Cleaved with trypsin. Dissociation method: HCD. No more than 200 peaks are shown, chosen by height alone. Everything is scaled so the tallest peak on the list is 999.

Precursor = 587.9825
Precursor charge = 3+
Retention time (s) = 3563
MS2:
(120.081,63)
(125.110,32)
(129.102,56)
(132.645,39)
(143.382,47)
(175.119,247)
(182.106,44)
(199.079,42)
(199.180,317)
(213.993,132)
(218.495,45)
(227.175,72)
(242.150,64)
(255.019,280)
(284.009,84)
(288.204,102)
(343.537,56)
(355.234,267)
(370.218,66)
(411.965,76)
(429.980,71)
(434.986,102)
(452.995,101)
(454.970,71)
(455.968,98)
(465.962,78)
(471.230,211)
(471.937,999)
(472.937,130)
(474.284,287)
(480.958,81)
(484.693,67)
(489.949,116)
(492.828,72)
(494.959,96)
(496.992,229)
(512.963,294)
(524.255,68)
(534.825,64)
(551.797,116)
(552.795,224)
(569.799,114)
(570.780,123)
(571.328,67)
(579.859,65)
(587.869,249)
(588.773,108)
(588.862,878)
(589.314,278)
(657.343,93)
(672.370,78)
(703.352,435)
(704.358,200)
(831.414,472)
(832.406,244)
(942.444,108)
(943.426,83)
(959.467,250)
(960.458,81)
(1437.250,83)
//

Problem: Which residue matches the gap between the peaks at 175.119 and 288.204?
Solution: The gap is 113.085, which matches leucine or isoleucine (L/I), residue mass 113.084.

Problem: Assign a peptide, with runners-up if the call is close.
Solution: LLQFSTIQQNDWLR
Confidence in the match: 99%

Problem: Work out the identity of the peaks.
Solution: 120.081: immonium F | 175.119: y1 | 199.180: a2 | 227.175: b2 | 288.204: y2 | 355.234: b3 | 471.230: y7-H2O^2 | 474.284: y3 | 571.328: b5-H2O | 672.370: b6-H2O | 703.352: y5 | 704.358: y5 13C | 831.414: y6 | 942.444: y7-NH3 | 959.467: y7

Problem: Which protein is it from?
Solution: Transmembrane protein 267 (TMEM267, Q0VDI3), residues 36 to 49.